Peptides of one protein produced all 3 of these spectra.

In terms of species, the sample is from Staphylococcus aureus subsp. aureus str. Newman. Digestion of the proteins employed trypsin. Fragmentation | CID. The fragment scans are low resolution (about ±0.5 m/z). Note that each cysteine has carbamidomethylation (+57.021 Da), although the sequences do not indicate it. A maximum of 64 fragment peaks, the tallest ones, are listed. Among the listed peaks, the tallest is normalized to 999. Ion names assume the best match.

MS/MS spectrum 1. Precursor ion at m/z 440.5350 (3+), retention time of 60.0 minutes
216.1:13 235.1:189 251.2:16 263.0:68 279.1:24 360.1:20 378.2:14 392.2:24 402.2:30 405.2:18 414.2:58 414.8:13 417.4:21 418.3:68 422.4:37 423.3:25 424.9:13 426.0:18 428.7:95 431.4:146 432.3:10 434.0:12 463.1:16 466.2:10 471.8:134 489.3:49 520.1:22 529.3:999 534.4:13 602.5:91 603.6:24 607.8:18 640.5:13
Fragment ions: y7++ (414.2), y8++ (471.8), y9++ (529.3), b2 (263.0), a2 (235.1)
Peptide matches:
#1 DFDDGHVYVSR[Label:13C(6)15N(4)] (secure, 99%)

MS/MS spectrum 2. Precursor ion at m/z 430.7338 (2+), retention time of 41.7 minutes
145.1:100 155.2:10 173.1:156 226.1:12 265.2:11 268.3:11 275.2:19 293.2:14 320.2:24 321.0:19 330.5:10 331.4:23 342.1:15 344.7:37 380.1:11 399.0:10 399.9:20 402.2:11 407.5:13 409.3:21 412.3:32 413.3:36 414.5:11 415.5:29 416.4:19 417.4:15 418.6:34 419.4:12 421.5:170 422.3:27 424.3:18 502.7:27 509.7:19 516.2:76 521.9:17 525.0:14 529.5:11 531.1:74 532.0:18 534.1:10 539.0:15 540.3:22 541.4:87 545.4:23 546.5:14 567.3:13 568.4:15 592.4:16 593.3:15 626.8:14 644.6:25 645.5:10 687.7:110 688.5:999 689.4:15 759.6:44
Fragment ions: y5 (541.4), y6 (688.5), y6++ (344.7), y7 (759.6), b2 (173.1), b3 (320.2), y4-NH3 (409.3), a2 (145.1), prec-H2O++ (421.5), y6 iso1 (689.4)
Peptide matches:
#1 TAFDTVAK[Label:13C(6)15N(2)] (probable, 95%)

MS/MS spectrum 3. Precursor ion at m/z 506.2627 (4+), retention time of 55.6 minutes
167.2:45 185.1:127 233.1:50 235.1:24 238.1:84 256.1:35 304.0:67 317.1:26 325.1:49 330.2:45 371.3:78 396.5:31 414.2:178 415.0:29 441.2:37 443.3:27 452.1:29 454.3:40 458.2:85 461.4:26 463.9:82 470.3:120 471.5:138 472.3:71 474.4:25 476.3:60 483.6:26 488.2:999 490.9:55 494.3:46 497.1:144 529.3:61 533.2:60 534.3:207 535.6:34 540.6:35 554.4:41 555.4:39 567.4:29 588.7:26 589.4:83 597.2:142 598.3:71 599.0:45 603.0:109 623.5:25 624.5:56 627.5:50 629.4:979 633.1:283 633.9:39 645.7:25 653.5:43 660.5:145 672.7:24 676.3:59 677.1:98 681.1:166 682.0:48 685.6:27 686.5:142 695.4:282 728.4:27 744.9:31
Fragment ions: y1 (185.1), y3 (371.3), y4 (534.3), y5 (633.1), y7++ (414.2), y10++ (603.0), y11++ (660.5), y15+++ (597.2), y16+++ (629.4), b5 (567.4), b12++ (695.4), b13+++ (497.1), b10-H2O++ (589.4), b12-H2O++ or b6-NH3 (686.5)
Peptide matches:
#1 K[Label:13C(6)15N(2)]PGLYK[Label:13C(6)15N(2)]DFDDGHVYVSR[Label:13C(6)15N(4)] (secure, 99%)

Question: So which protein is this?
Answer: Alkaline shock response membrane anchor protein AmaP (NWMN_2088, A0A0H3K9V4).

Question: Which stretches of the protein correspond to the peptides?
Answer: KPGLYKDFDDGHVYVSR (76-92), DFDDGHVYVSR (82-92), TAFDTVAK (98-105).

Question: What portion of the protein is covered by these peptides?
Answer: The protein has 182 residues and they cover 25 of them (14%).